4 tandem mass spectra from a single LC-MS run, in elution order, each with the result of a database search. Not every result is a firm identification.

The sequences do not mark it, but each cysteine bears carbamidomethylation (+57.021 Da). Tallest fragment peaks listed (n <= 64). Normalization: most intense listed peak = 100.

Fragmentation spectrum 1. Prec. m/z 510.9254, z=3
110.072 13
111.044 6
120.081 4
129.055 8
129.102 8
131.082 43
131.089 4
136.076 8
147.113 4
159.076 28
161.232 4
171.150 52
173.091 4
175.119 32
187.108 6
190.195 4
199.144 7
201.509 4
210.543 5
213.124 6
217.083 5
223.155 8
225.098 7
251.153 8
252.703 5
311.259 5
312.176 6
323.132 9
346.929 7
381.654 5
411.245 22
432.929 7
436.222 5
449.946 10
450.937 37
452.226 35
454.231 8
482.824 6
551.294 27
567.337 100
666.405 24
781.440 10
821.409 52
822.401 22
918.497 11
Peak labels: 175.12 -> y1 +R, 312.18 -> y2 +H, 411.25 -> y3 +V, 567.34 -> y5 +GV, 666.41 -> y6 +V, 781.44 -> y7 +D, 918.50 -> y8 +H, 159.08 -> b2 +SA, 131.08 -> a2, 171.15 -> internal-VV-CO, 187.11 -> internal-VS, 199.14 -> internal-VV, 225.10 -> internal-SH, 110.07 -> imm(H)
Candidate: SAVSHMHDVGVVHR (prob. 0.99)
Bond coverage: 8 of 13; Stretches of unproven order: S1-A2, V3-M6, G10-V11

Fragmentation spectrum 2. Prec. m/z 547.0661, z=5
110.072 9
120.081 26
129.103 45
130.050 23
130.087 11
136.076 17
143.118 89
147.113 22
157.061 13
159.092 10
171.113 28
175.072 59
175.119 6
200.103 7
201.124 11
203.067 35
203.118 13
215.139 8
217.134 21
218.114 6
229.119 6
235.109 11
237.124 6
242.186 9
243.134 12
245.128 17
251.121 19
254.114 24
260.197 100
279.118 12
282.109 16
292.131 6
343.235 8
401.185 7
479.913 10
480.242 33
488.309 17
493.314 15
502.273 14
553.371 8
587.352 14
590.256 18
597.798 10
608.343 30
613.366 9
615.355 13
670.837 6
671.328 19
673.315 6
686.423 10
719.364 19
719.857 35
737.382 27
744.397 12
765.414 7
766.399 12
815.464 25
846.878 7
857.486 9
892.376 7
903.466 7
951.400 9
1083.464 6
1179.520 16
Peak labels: 147.11 -> y1 +K, 260.20 -> y2 +L, 488.31 -> y4 +LD, 766.40 -> y6 +YD, 903.47 -> y7 +H, 597.80 -> y9²⁺ +YQ, 671.33 -> y10²⁺ +F, 719.86 -> y11²⁺ +P, 480.24 -> y11³⁺, 129.10 -> y1-H2O, 130.09 -> y1-NH3, 242.19 -> y2-H2O, 673.32 -> internal-PFYQH, 110.07 -> imm(H), 120.08 -> imm(F), 136.08 -> imm(Y)
Candidate: TNVARSAMMKDSPFYQHYDLDLK picked at isotope +1 (prob. 0.65); else TN(+0.98)VARSAMMKDSPFYQHYDLDLK (prob. 0.20)

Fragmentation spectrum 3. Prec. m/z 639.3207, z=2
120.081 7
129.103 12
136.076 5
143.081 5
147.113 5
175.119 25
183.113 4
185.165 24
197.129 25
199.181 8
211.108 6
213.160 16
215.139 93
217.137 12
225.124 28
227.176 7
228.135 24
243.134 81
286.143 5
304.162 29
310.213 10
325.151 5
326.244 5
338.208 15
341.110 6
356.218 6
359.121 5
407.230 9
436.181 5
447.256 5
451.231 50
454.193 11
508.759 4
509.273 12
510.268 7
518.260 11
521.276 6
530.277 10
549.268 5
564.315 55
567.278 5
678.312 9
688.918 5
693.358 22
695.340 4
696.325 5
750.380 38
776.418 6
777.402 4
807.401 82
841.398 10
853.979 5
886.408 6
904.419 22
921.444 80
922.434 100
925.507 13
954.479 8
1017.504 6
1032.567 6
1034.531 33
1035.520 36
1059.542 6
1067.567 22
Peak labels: 175.12 -> y1 +R, 304.16 -> y2 +E, 451.23 -> y3 +F, 564.32 -> y4 +L, 693.36 -> y5 +E, 750.38 -> y6 +G, 807.40 -> y7 +G, 922.43 -> y8 +N(+0.98), 1035.52 -> y9 +L, 518.26 -> y9²⁺, 243.13 -> b2 +EL, 356.22 -> b3 +L, 904.42 -> y8-H2O, 1017.50 -> y9-H2O, 225.12 -> b2-H2O, 338.21 -> b3-H2O, 567.28 -> b6-H2O, 696.33 -> b7-H2O, 215.14 -> a2, 199.18 -> internal-LL-CO, 227.18 -> internal-LL, 359.12 -> internal-N(+0.98)GGE, 120.08 -> imm(F)
Candidate: ELLN(+0.98)GGELFER (prob. 0.95)
Bond coverage: 9 of 10; Stretches of unproven order: E1-L2

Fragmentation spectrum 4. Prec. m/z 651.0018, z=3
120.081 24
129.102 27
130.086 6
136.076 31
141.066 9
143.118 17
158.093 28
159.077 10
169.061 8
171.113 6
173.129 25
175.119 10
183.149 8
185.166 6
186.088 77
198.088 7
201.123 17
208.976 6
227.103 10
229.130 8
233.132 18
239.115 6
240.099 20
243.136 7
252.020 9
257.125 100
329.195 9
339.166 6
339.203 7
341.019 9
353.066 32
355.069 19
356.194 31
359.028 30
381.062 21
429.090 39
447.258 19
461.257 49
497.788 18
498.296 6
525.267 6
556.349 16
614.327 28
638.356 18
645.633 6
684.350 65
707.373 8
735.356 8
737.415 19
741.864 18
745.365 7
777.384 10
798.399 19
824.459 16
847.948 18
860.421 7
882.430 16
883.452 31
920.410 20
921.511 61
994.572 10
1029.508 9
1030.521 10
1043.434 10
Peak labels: 329.20 -> y3 +RPG, 614.33 -> y6 +GVE, 745.37 -> y7 +M, 882.43 -> y8 +H, 1029.51 -> y9 +F, 684.35 -> y12²⁺ +PLQ, 741.86 -> y13²⁺ +D, 798.40 -> y14²⁺ +I, 847.95 -> y15²⁺ +V, 883.45 -> y16²⁺ +A, 186.09 -> b2 +NA, 257.13 -> b3 +A, 356.19 -> b4 +V, 169.06 -> b2-NH3, 239.12 -> b3-H2O, 240.10 -> b3-NH3, 339.17 -> b4-NH3, 158.09 -> a2, 229.13 -> a3, 143.12 -> internal-AV-CO, 171.11 -> internal-AV, 339.20 -> internal-PLQ, 120.08 -> imm(F), 1030.52 -> y9 isotope
Candidate: NAAVIDPLQFHMGVERPG (prob. 0.99)
Bond coverage: 10 of 17; Stretches of unproven order: N1-A2, P7-Q9, G13-E15, R16-G18

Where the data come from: Sample origin: Homo sapiens. Fragmentation method: HCD.